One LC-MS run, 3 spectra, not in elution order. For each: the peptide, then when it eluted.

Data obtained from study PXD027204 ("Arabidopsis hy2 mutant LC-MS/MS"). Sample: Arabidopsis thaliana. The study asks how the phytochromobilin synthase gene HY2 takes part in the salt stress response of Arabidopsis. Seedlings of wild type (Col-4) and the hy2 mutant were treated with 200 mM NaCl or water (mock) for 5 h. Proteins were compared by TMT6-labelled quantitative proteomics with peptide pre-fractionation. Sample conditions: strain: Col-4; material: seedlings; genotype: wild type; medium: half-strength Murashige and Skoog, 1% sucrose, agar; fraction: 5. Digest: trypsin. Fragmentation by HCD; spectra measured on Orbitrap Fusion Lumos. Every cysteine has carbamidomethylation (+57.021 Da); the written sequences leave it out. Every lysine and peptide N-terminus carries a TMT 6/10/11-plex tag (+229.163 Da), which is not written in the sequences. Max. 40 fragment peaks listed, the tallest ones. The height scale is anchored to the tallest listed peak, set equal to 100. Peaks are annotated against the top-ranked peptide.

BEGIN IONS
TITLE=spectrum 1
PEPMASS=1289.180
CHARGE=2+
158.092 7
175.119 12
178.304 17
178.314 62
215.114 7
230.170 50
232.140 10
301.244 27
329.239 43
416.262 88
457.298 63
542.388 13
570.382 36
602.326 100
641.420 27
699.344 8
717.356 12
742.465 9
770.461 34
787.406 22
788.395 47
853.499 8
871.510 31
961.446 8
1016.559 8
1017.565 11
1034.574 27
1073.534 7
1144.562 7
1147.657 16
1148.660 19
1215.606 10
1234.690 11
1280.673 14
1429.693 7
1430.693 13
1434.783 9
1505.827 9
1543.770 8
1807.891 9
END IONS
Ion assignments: y1 = 175.119, y2 = 232.140, y4 = 416.262, y6 = 602.326, y7 = 717.356, y8 = 788.395, y12 = 1144.562, y13 = 1215.606, y15 = 1430.693, y16 = 1543.770, y18 = 1807.891, b1 = 329.239, b2 = 457.298, b3 = 570.382, b4 = 641.420, b5 = 770.461, b6 = 871.510, b7 = 1034.574, b8 = 1147.657, b9 = 1234.690, y1-NH3 = 158.092, y2-NH3 = 215.114, y7-H2O = 699.344, b6-H2O = 853.499, b7-H2O = 1016.559, a1 = 301.244, a3 = 542.388, a5 = 742.465, cleaved tag = 230.170, b7-H2O M+1 = 1017.565, b8 M+1 = 1148.660
Best hit: VQLAETYLSQAALGDAN[+0.9840]ADAIGR
Est. probability: 98%
Retention time: 98.7 min

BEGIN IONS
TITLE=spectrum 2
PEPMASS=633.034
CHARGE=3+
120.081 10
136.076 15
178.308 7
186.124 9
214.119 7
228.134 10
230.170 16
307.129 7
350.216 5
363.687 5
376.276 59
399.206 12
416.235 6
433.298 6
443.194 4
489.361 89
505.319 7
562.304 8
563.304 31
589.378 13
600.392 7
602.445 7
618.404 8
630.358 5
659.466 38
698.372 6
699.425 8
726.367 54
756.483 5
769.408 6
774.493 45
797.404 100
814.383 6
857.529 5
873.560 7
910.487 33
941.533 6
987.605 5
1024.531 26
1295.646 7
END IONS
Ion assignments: y1 = 376.276, y2 = 489.361, y3 = 602.445, y4 = 659.466, y5 = 774.493, y6 = 873.560, y7 = 987.605, b2 = 416.235, b3 = 563.304, b4 = 726.367, b5 = 797.404, b6 = 910.487, b7 = 1024.531, b10 = 1295.646, a4 = 698.372, a5 = 769.408, int NV-CO = 186.124, int NV = 214.119, int LN = 228.134, imm(F) = 120.081, imm(Y) = 136.076, cleaved tag = 230.170
Best hit: DAFYALNVN[+0.9840]GILK
Est. probability: 99%
Retention time: 99.7 min

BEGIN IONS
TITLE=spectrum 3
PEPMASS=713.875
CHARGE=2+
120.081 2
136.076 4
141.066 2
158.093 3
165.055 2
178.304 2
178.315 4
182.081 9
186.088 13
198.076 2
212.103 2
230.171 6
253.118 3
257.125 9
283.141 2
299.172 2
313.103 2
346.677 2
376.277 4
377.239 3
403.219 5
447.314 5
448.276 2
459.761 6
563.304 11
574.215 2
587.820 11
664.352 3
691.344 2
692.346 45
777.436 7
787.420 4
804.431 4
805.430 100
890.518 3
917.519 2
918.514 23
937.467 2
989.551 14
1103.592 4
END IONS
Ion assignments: y1 = 182.081, y2 = 253.118, b1 = 377.239, b2 = 448.276, b3 = 563.304, b4 = 692.346, b5 = 805.430, b6 = 918.514, b7 = 989.551, b8 = 1103.592, b5-H2O = 787.420, a4 = 664.352, a5 = 777.436, a6 = 890.518, int AN-CO = 158.093, int AN = 186.088, int ANA = 257.125, int IAN = 299.172, imm(F) = 120.081, imm(Y) = 136.076, cleaved tag = 230.171
Best hit: FADELIANAAY
Est. probability: 99%
Retention time: 94.9 min